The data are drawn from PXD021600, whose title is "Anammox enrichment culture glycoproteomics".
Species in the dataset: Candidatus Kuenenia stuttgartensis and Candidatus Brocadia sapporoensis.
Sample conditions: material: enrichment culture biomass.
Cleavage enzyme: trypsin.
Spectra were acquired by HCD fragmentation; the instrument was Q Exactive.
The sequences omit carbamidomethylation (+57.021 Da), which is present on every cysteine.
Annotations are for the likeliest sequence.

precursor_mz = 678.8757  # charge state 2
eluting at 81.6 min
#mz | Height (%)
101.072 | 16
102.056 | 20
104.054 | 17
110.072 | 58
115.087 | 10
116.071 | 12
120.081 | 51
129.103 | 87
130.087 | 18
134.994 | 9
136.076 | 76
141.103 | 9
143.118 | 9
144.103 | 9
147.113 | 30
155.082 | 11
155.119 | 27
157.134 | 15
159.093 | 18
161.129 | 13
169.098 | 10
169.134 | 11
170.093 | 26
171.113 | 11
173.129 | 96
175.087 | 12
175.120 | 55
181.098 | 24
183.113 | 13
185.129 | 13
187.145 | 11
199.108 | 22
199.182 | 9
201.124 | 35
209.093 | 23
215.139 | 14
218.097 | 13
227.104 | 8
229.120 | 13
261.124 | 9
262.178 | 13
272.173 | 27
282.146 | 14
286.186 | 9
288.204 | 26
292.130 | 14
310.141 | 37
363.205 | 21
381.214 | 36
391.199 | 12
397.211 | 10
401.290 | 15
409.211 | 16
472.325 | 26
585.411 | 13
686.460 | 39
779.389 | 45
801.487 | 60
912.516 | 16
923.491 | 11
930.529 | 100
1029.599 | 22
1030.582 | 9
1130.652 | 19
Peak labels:
175.12,y1 +R
288.20,y2 +L
401.29,y3 +I
472.33,y4 +A
585.41,y5 +I
686.46,y6 +T
801.49,y7 +D
930.53,y8 +E
1029.60,y9 +V
1130.65,y10 +T
227.10,b2 +EP
912.52,y8-H2O
209.09,b2-H2O
310.14,b3-H2O
409.21,b4-H2O
102.06,a1
199.11,a2
ID: EPTVEDTIAILR
Conf.: confident
Other possibilities: none
Mods: none; Formula: C59H101N15O21; Calculated mass: 1355.7296 Da; Bond coverage: 10 of 11; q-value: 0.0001; From protein: Chaperone protein ClpB (clpB, Q1PWY3); Organism: Kuenenia stuttgartiensis; Neutral mass: 1355.737 Da; Stretches of unproven order: E1-P2